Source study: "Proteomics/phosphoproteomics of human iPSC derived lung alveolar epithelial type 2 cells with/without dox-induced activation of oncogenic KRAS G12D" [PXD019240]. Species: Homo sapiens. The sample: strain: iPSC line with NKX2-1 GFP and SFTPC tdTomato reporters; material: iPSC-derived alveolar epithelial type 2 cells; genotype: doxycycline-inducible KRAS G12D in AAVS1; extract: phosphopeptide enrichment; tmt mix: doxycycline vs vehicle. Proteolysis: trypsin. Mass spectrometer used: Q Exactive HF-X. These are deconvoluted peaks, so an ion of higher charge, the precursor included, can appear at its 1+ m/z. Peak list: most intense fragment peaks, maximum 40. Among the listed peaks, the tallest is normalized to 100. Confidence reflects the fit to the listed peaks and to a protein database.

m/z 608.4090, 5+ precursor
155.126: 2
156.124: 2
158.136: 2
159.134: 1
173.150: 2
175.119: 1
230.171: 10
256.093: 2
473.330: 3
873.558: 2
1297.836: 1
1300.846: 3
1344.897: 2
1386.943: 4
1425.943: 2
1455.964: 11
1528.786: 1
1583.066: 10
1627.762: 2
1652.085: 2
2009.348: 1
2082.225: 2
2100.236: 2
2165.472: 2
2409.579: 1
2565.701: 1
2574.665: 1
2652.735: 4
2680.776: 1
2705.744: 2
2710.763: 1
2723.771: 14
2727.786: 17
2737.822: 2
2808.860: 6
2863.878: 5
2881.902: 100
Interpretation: AGGTK[TMT6plex]PK[TMT6plex]K[TMT6plex]PVGAAK[TMT6plex]K[TMT6plex]PK[TMT6plex]
Probability correct: 60%
Peak assignments:
b8: 1455.964
y9: 1583.066
tag ion: 230.171
y7: 1386.943
y2: 473.330
b10: 1652.085
b15: 2565.701